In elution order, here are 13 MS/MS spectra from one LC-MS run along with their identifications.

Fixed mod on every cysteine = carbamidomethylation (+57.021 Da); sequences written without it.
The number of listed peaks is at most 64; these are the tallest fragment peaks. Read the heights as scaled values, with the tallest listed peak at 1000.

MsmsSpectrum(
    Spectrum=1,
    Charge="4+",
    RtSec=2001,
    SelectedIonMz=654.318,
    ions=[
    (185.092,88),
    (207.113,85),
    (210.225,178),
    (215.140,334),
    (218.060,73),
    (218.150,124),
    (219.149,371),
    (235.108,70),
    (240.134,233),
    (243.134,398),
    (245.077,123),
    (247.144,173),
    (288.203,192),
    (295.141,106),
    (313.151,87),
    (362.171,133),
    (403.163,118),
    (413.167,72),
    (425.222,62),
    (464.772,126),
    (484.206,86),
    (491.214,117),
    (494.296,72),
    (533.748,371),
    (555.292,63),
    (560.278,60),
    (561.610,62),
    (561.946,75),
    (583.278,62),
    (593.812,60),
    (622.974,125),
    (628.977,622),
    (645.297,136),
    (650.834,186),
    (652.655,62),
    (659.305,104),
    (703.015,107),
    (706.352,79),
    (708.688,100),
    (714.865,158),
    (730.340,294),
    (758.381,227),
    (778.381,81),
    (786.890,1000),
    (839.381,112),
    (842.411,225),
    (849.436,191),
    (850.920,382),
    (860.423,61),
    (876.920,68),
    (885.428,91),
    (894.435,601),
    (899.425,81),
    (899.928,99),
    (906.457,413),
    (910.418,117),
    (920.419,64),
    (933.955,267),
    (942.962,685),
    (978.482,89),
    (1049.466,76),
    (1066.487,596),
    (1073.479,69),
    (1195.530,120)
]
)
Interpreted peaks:
* 786.890 = y14^2
* 942.962 = y17^2
* 628.977 = y17^3
* 894.435 = y16^2
* 243.134 = internal IE
* 850.920 = y15^2
* 219.149 = a2
* 215.140 = internal IE-CO
* 730.340 = b7
* 933.955 = y17-H2O^2
* 240.134 = internal PAA
* 758.381 = y13^2
* 842.411 = y15-NH3^2
* 288.203 = y2
* 650.834 = y11^2
* 247.144 = b2
* 714.865 = y12^2
* 362.171 = b3
* 464.772 = y8^2
* 245.077 = internal DE
* 491.214 = b4
* 295.141 = internal PSQ-H2O
* 659.305 = b6
* 708.688 = y20^3
* 885.428 = y16-H2O^2
* 978.482 = y18^2
* 185.092 = internal PS
* 313.151 = internal PSQ
* 778.381 = y14-NH3^2
* 706.352 = y12-NH3^2
* 413.167 = internal DEPA
* 652.655 = y18^3
* 593.812 = y10^2
Peptide candidates: {"VFDEPAAPSQGSQNEEGGRQIELR": "confident"}
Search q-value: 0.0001
Organism: Synechocystis sp.

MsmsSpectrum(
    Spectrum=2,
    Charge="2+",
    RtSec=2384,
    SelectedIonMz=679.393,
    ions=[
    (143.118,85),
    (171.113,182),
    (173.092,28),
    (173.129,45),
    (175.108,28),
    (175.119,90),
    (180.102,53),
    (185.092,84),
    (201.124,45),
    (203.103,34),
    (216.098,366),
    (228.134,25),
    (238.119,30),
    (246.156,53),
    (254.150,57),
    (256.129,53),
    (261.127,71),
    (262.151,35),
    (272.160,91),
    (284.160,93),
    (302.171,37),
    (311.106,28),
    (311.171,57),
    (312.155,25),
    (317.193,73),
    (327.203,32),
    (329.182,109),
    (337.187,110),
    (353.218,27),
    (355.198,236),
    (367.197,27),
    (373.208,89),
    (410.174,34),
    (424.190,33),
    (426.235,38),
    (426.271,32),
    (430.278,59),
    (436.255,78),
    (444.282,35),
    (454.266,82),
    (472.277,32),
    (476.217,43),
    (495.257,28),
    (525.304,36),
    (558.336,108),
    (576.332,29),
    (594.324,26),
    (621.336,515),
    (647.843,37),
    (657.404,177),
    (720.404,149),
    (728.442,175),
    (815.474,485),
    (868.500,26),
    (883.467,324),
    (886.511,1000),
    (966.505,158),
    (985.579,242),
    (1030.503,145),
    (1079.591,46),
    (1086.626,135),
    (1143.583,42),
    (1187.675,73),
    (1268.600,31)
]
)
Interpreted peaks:
* 886.511 = y9
* 815.474 = y8
* 985.579 = y10
* 355.198 = b4-H2O
* 171.113 = b2
* 657.404 = y6
* 728.442 = y7
* 1086.626 = y11
* 558.336 = y5
* 284.160 = internal TTV-H2O
* 272.160 = b3
* 175.119 = y1
* 373.208 = b4
* 143.118 = a2
* 185.092 = internal TT-H2O
* 454.266 = b5-H2O
* 1187.675 = y12
* 317.193 = y3
* 430.278 = y4
* 254.150 = b3-H2O
* 246.156 = y2
* 173.129 = internal TV-CO
* 201.124 = internal TV
* 302.171 = internal TTV
* 525.304 = b6-H2O
* 444.282 = a5
* 203.103 = internal TT
* 472.277 = b5
* 175.108 = internal TT-CO
* 173.092 = internal AT
* 868.500 = y9-H2O
* 228.134 = internal VQ
Peptide candidates: {"VATTVASAVQLAAR": "confident"}
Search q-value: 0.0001
Organism: Synechocystis sp.
Probable second peptide in the scan: TNIM[+15.9949]YVPYVSR (2+), giving b2 216.098, y2 262.151, b3 329.182, b4 476.217, y5 621.336, y6 720.404, y7 883.467, y8 1030.503, y9 1143.583

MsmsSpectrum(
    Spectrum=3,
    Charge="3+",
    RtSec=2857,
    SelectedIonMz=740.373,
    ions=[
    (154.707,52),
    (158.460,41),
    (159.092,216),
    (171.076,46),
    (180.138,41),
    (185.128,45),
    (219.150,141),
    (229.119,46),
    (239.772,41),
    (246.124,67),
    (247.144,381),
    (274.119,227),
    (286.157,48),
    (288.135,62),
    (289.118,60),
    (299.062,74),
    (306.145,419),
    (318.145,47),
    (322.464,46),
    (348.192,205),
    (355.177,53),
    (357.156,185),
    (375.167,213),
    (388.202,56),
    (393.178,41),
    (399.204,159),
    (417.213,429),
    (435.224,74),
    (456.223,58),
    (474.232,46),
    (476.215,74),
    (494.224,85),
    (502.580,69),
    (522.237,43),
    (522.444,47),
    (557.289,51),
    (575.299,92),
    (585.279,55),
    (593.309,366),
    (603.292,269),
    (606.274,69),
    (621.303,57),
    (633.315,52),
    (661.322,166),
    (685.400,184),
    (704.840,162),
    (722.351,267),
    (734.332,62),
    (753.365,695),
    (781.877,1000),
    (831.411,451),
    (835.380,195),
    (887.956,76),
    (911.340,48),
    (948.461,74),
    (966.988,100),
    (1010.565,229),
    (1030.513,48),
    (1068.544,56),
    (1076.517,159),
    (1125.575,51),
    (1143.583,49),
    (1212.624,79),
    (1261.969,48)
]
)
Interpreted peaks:
* 835.380 = y7
* 1076.517 = y9
* 948.461 = y8
* 606.274 = y5
* 246.124 = y4^2
* 734.332 = y6
* 1125.575 = b12-H2O
* 1143.583 = b12
* 1030.513 = b11
* 229.119 = b2
Peptide candidates: {"IDTSGELTGVGIQITQDQDTK": "probable"}
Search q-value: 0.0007
Organism: Synechocystis sp.

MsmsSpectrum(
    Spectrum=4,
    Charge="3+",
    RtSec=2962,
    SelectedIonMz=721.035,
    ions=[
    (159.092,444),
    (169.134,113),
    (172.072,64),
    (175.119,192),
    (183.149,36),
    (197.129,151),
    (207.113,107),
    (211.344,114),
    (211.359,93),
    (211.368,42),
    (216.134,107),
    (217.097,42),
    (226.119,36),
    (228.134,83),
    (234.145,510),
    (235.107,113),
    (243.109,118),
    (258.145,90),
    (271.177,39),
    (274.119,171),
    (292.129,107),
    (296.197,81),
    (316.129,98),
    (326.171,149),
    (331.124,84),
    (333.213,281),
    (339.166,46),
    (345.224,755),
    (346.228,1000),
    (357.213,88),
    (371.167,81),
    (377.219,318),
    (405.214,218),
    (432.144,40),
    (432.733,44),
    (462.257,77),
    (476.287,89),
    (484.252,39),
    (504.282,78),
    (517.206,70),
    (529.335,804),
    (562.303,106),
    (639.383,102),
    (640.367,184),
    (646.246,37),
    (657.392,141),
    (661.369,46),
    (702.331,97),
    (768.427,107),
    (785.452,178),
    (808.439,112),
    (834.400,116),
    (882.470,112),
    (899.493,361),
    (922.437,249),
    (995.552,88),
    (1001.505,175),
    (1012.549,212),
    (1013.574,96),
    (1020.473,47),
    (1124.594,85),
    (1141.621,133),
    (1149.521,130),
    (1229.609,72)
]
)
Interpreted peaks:
* 529.335 = y5
* 234.145 = y2
* 159.092 = imm(W)
* 899.493 = y8
* 377.219 = a4
* 333.213 = y3
* 405.214 = b4
* 640.367 = y6-NH3
* 785.452 = y7
* 274.119 = b3-H2O
* 197.129 = internal PV
* 657.392 = y6
* 1141.621 = y10
* 1149.521 = b10
* 243.109 = internal NQ
* 834.400 = b8
* 235.107 = b2
* 169.134 = internal PV-CO
* 882.470 = y8-NH3
* 207.113 = a2
* 216.134 = y2-H2O
* 292.129 = b3
* 768.427 = y7-NH3
* 639.383 = y6-H2O
* 316.129 = internal EW
* 258.145 = internal SGI
* 476.287 = a5
* 357.213 = internal SGIV
* 995.552 = y9-NH3
* 1124.594 = y10-NH3
* 331.124 = internal SNE
* 228.134 = internal LN
* 371.167 = internal NQQ
* 296.197 = internal PVV
* 504.282 = b5
* 517.206 = internal SNEW
* 1020.473 = b9
* 217.097 = b2-H2O
* 484.252 = internal LNQQ
* 226.119 = internal QP
Peptide candidates: {"FSGIVSNEWELNQQPVVSK": "confident"}
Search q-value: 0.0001
Organism: Synechocystis sp.

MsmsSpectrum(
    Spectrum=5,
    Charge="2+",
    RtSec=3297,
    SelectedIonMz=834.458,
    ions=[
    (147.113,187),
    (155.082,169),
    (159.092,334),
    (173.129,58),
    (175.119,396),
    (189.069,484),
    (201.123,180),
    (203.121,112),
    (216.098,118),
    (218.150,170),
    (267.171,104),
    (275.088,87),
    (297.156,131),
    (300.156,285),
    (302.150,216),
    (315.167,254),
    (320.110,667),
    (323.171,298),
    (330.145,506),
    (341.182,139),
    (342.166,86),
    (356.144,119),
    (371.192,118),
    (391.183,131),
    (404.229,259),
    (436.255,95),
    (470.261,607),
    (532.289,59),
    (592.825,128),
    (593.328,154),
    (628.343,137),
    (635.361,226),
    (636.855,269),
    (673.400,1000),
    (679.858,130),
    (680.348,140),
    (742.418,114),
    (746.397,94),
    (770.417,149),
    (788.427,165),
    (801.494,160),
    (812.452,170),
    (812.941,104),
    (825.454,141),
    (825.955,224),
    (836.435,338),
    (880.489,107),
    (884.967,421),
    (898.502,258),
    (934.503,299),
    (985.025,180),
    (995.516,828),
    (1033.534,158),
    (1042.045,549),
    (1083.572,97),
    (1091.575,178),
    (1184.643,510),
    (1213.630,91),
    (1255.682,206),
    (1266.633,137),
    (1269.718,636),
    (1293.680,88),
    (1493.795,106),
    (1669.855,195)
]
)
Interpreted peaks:
* 1184.643 = y9
* 175.119 = y1
* 159.092 = imm(W)
* 300.156 = b3
* 825.955 = p-NH3^2
* 1255.682 = y10
* 201.123 = a2
* 593.328 = y9^2 13C
* 825.454 = p-H2O^2
* 628.343 = y10^2
* 592.825 = y9^2
* 1493.795 = b13
* 746.397 = y5
Peptide candidates: {"LDALAPLLDKWEQR": "probable"}
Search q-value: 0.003
Organism: Synechocystis sp.

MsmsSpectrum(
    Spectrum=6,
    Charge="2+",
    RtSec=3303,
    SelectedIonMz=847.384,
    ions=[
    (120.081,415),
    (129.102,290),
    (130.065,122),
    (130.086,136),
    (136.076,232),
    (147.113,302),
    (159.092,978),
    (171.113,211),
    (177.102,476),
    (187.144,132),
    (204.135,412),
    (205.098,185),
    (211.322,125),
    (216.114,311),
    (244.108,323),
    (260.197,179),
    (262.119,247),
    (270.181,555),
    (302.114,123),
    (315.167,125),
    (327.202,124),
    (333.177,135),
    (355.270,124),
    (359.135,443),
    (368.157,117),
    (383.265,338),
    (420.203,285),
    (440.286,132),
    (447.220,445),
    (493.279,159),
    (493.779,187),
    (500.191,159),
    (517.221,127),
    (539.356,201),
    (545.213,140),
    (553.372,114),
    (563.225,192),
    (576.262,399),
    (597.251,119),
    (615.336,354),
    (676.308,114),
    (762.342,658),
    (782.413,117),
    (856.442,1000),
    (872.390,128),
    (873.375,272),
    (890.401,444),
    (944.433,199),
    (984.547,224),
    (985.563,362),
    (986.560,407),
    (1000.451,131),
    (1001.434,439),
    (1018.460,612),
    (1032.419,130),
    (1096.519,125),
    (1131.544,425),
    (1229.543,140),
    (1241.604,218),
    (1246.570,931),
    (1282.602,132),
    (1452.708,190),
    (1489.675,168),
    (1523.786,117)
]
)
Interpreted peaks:
* 159.092 = imm(W)
* 1246.570 = y10
* 762.342 = y6
* 1018.460 = y8
* 177.102 = a2
* 447.220 = y4
* 890.401 = y7
* 359.135 = internal GWD
* 1001.434 = y8-NH3
* 1131.544 = y9
* 120.081 = imm(F)
* 204.135 = y2
* 576.262 = y5
* 244.108 = b3-H2O
* 147.113 = y1
* 129.102 = y1-H2O
* 873.375 = y7-NH3
* 262.119 = b3
* 563.225 = b5
* 205.098 = b2
* 1489.675 = y12
* 545.213 = b5-H2O
* 1229.543 = b10-H2O
* 130.086 = y1-NH3
* 333.177 = y3
* 1000.451 = y8-H2O
* 872.390 = y7-H2O
* 315.167 = y3-H2O
* 302.114 = internal WD
* 676.308 = b6
Peptide candidates: {"GFGWDIQQWENEGK": "confident"}
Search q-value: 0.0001
Organism: Synechocystis sp.
Probable second peptide in the scan: GLVIIGVPCNQFGAQEPGSPEEIK (3+), giving b2 171.113, y2 260.197, b3 270.181, b4 383.265, b6 553.372, y5 615.336, y8 856.442, y12 1241.604

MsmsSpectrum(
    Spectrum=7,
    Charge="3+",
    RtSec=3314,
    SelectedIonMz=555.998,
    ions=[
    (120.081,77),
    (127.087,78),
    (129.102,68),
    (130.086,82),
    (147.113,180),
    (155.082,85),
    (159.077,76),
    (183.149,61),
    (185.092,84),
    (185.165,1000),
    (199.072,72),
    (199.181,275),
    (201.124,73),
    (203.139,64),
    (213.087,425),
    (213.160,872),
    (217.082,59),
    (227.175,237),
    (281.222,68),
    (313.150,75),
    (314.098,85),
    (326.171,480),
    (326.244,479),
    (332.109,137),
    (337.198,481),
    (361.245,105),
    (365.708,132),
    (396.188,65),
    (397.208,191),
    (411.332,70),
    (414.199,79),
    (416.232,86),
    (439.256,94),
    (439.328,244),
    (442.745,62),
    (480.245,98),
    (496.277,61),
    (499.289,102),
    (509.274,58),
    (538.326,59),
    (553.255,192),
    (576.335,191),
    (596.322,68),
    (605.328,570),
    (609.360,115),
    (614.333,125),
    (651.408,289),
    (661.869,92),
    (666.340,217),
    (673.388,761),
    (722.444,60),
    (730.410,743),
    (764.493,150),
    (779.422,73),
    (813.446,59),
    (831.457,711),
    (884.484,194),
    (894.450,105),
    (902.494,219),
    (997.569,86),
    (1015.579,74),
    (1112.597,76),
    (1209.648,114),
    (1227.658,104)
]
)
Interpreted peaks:
* 185.165 = a2
* 213.160 = b2
* 673.388 = y6
* 730.410 = y7
* 831.457 = y8
* 605.328 = y12-H2O^2
* 337.198 = y6^2
* 326.171 = internal LPD
* 326.244 = b3
* 213.087 = internal PD
* 651.408 = b6
* 199.181 = internal LI-CO
* 439.328 = b4
* 227.175 = internal LI
* 902.494 = y9
* 884.484 = y9-H2O
* 397.208 = internal PDLA
* 576.335 = y5
* 147.113 = y1
* 764.493 = b7
* 365.708 = y7^2
* 614.333 = y12^2
* 1209.648 = y12-H2O
* 361.245 = y3
* 1227.658 = y12
* 499.289 = y10-H2O^2
* 439.256 = internal ILPD
* 661.869 = y13-H2O^2
* 997.569 = y10-H2O
* 416.232 = y8^2
* 155.082 = internal GP
* 185.092 = internal PS
* 130.086 = y1-NH3
* 414.199 = internal PSQT
* 127.087 = internal GP-CO
* 1112.597 = y11-H2O
* 159.077 = internal TG
* 313.150 = internal PSQ
* 1015.579 = y10
* 411.332 = a4
* 129.102 = y1-H2O
* 442.745 = y9-H2O^2
* 813.446 = y8-H2O
Peptide candidates: {"VLILPDLATGPSQTIK": "confident"}
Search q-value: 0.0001
Organism: Synechocystis sp.

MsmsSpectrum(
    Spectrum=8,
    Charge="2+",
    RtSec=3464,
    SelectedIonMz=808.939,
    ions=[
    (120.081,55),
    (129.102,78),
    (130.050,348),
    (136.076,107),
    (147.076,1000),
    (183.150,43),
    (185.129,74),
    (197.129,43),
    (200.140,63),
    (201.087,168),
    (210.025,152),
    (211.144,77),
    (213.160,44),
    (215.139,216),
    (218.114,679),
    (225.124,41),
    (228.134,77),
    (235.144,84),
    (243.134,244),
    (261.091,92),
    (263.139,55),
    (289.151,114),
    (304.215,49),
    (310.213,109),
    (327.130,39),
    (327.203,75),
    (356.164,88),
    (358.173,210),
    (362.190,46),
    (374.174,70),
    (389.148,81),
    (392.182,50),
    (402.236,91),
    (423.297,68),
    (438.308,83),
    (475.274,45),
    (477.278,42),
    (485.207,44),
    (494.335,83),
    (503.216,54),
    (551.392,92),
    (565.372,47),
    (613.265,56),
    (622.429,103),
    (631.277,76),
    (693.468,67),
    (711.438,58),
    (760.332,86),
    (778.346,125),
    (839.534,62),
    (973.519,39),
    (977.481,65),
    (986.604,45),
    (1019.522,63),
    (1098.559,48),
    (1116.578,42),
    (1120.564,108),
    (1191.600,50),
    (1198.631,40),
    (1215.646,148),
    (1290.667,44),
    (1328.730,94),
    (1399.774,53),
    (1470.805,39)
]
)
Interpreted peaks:
* 147.076 = y1
* 218.114 = y2
* 130.050 = y1-NH3
* 243.134 = b2
* 215.139 = a2
* 201.087 = y2-NH3
* 1215.646 = b10
* 778.346 = b6
* 289.151 = y3
* 310.213 = internal PLV
* 1328.730 = b11
* 261.091 = internal ME
* 402.236 = y4
* 356.164 = b3-H2O
* 760.332 = b6-H2O
* 438.308 = internal KPLV
* 494.335 = internal PLVLA
* 389.148 = internal MEQ
* 211.144 = internal PL
* 631.277 = b5
* 185.129 = internal LA
* 374.174 = b3
* 423.297 = internal PLVL
* 839.534 = y8
* 711.438 = y7
* 613.265 = b5-H2O
* 120.081 = imm(F)
* 503.216 = b4
* 1399.774 = b12
* 1098.559 = b9-H2O
* 565.372 = internal PLVLAA
* 986.604 = y9
* 485.207 = b4-H2O
* 213.160 = internal LV
* 183.150 = internal PL-CO
* 1116.578 = b9
* 225.124 = b2-H2O
* 1470.805 = b13
Peptide candidates: {"ELMEQFKPLVLAAQ": "confident"}
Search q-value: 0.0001
Organism: Synechocystis sp.

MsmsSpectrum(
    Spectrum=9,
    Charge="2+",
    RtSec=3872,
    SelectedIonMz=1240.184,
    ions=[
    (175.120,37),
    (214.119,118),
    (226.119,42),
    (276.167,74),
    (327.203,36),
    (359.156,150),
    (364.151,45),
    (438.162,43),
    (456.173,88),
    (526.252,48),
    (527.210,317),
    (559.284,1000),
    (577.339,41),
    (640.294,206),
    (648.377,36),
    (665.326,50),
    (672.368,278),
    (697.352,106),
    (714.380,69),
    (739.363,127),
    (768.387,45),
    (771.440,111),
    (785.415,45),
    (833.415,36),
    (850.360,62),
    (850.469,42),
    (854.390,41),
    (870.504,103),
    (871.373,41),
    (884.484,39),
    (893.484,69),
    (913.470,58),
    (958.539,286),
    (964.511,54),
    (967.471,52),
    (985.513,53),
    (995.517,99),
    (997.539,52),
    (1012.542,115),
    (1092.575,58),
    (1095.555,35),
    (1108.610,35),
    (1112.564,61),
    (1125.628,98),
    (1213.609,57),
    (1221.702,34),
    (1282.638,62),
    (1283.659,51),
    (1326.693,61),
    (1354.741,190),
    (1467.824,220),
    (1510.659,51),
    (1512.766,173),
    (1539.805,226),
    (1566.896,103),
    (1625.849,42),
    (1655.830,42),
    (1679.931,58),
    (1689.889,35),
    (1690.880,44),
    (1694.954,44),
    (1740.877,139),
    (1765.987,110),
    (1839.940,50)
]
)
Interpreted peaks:
* 958.539 = y10
* 1467.824 = y15
* 1354.741 = y14
* 214.119 = internal AAA
* 1012.542 = b10
* 1765.987 = y18
* 697.352 = b7-NH3
* 1566.896 = y16
* 995.517 = b10-NH3
* 1125.628 = b11
* 714.380 = b7
* 913.470 = b9
* 785.415 = b8
* 768.387 = b8-NH3
* 1694.954 = y17
* 577.339 = y5
* 648.377 = y6
* 1108.610 = b11-NH3
Peptide candidates: {"QLASSQVAQVLIPADPAAAASVLMK": "probable"}
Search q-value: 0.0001
Organism: Synechocystis sp.

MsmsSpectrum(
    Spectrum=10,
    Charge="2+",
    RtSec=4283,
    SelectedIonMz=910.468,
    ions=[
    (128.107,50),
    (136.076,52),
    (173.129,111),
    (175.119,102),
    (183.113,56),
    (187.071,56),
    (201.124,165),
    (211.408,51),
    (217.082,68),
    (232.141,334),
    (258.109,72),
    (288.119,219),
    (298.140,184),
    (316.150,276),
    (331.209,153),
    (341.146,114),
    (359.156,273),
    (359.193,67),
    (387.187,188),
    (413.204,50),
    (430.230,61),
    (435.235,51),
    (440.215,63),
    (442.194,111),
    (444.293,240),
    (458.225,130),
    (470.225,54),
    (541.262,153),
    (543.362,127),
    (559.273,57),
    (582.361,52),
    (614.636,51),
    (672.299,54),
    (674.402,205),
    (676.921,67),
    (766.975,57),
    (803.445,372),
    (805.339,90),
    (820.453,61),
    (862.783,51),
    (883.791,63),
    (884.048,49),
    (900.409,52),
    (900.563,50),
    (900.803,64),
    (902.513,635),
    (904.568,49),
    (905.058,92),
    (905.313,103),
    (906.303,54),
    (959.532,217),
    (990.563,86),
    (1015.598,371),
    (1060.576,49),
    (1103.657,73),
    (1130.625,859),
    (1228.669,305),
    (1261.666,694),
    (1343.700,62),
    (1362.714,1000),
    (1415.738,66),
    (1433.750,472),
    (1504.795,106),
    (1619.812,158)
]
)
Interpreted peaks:
* 1362.714 = y12
* 1130.625 = y10
* 1261.666 = y11
* 902.513 = y8
* 1433.750 = y13
* 803.445 = y7
* 1015.598 = y9
* 232.141 = y2
* 316.150 = b3
* 359.156 = internal TDAA
* 444.293 = y4
* 288.119 = internal TDA
* 674.402 = y6
* 387.187 = b4
* 298.140 = b3-H2O
* 201.124 = b2
* 1619.812 = y15
* 331.209 = y3
* 541.262 = b6-H2O
* 458.225 = b5
* 543.362 = y5
* 173.129 = a2
* 1504.795 = y14
* 175.119 = y1
* 805.339 = b8
* 258.109 = internal DAA
* 217.082 = internal TD
* 359.193 = a4
* 1415.738 = y13-H2O
* 440.215 = b5-H2O
* 430.230 = a5
* 559.273 = b6
* 183.113 = b2-H2O
* 187.071 = internal DA
* 672.299 = b7-H2O
* 900.409 = b9-H2O
Peptide candidates: {"VTDAATMDIVEMVLVGR": "confident"}
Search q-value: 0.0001
Organism: Synechocystis sp.

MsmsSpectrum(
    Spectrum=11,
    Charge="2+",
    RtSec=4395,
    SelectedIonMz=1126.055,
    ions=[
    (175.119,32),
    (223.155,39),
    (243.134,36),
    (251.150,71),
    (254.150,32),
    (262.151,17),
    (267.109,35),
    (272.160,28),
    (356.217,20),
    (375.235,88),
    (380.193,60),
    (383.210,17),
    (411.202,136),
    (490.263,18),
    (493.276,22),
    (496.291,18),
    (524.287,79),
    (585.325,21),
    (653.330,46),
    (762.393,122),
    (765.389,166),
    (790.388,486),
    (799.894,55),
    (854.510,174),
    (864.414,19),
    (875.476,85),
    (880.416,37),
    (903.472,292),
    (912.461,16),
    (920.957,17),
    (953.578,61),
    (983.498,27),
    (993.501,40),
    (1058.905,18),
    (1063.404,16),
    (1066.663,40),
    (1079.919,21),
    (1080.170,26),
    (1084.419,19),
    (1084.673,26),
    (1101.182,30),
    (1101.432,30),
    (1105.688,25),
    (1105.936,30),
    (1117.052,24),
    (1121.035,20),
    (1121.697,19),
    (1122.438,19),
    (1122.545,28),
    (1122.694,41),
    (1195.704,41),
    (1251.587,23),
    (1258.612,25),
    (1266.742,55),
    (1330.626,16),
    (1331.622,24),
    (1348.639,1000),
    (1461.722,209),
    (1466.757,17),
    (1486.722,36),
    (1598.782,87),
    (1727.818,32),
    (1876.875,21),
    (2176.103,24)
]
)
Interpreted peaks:
* 1348.639 = y11
* 790.388 = b6
* 903.472 = b7
* 1461.722 = y12
* 765.389 = y6
* 411.202 = b3
* 762.393 = a6
* 375.235 = y3
* 1598.782 = y13
* 875.476 = a7
* 524.287 = b4
* 251.150 = internal HL
* 380.193 = internal LEH
* 799.894 = y13^2
* 653.330 = b5
* 993.501 = y8
* 223.155 = internal HL-CO
* 880.416 = y7
* 243.134 = internal LE
* 1486.722 = b12
* 267.109 = internal EH
* 175.119 = y1
* 1727.818 = y14
* 1122.545 = y9
* 983.498 = b8-NH3
* 1258.612 = b10
* 1117.052 = p-H2O^2
* 1331.622 = y11-NH3
* 1251.587 = y10
* 493.276 = internal LLEH
* 1876.875 = b15
* 356.217 = internal LLE
* 864.414 = y14^2
* 490.263 = y4
* 496.291 = a4
* 383.210 = a3
* 262.151 = y2
* 920.957 = y15^2
* 1330.626 = y11-H2O
Peptide candidates: {"[-17.0265]-QWLLEHLPEEIDFQDLSR": "confident"}
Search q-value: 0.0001
Organism: Synechocystis sp.

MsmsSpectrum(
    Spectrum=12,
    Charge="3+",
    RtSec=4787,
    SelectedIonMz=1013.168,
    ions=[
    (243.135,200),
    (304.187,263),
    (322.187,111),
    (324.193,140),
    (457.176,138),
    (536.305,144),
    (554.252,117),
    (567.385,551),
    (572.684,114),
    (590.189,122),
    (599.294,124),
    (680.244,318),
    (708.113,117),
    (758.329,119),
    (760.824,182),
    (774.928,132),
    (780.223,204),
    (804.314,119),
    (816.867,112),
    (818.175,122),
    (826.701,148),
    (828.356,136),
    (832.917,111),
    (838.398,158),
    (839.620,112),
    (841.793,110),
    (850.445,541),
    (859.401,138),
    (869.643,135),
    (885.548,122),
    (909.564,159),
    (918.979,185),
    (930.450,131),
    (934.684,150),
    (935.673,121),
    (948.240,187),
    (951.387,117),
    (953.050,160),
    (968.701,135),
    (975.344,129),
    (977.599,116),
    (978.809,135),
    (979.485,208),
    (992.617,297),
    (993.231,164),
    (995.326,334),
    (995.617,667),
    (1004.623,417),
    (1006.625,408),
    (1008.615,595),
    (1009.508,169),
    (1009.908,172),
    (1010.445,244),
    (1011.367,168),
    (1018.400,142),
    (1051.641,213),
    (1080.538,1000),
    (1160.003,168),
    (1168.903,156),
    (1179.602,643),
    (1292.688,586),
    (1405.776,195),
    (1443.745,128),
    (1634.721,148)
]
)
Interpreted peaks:
* 1080.538 = y8
* 1179.602 = y9
* 1292.688 = y10
* 850.445 = y6
* 979.485 = y7
* 243.135 = b2
* 1405.776 = y11
* 536.305 = y4
* 930.450 = b9
* 599.294 = b6
Peptide candidates: {"IESTPAM[+15.9949]LADQCDALILVTEWQEFLK": "probable"}
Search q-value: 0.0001
Organism: Synechocystis sp.

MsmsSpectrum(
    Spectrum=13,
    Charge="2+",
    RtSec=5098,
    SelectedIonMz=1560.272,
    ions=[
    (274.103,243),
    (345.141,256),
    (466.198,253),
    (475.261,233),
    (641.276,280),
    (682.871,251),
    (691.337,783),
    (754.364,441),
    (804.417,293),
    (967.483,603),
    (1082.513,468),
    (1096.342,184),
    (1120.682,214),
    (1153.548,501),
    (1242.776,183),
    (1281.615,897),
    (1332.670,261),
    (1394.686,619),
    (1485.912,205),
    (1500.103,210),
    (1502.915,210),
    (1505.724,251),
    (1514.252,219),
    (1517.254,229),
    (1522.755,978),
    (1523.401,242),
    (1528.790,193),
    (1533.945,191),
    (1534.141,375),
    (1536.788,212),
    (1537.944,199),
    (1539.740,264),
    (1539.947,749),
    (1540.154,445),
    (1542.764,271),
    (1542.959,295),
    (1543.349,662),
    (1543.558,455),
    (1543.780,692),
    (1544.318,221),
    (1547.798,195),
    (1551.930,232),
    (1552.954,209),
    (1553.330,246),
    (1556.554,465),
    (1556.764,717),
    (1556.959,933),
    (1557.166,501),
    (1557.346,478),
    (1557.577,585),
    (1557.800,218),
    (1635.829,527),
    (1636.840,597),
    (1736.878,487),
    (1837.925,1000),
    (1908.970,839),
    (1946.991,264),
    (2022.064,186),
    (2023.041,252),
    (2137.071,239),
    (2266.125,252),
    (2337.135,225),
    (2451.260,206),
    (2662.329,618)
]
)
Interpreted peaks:
* 1837.925 = y16
* 1522.755 = y13
* 1281.615 = y11
* 1908.970 = y17
* 691.337 = y6
* 1394.686 = y12
* 2662.329 = y24
* 967.483 = y8
* 1636.840 = y14 13C
* 1635.829 = y14
* 1153.548 = y10
* 1736.878 = y15
* 1082.513 = y9
* 804.417 = y7
* 641.276 = internal PDLAED
* 345.141 = b4
* 2266.125 = y20
* 1505.724 = y13-NH3
* 274.103 = b3
* 2137.071 = y19
* 475.261 = y4
* 2337.135 = y21
* 2022.064 = y18
Peptide candidates: {"SADALPDLAEDLATTLQLQADYLSEATQR": "confident"}
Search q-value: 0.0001
Organism: Synechocystis sp.

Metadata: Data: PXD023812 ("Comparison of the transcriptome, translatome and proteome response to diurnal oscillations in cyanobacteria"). Organism: Synechocystis sp. PCC 6803 substr. GT-I. The study asks why oscillating transcription under day-night cycles does not translate into oscillating protein levels in cyanobacteria. Synechocystis sp. PCC 6803 was grown in a turbidostat photobioreactor under an artificial sinusoidal day-night light regime and sampled at five diurnal time points in duplicate. The runs are the shotgun proteomics layer of a transcriptome, translatome and proteome comparison. Sample details: strain: PCC 6803 substrain GT-I; material: cells; medium: BG-11; setting: turbidostat photobioreactor, artificial day-night light regime, 7% CO2. Proteins were subjected to digestion with trypsin. The measurements used Q Exactive HF as the mass spectrometer and HCD for fragmentation.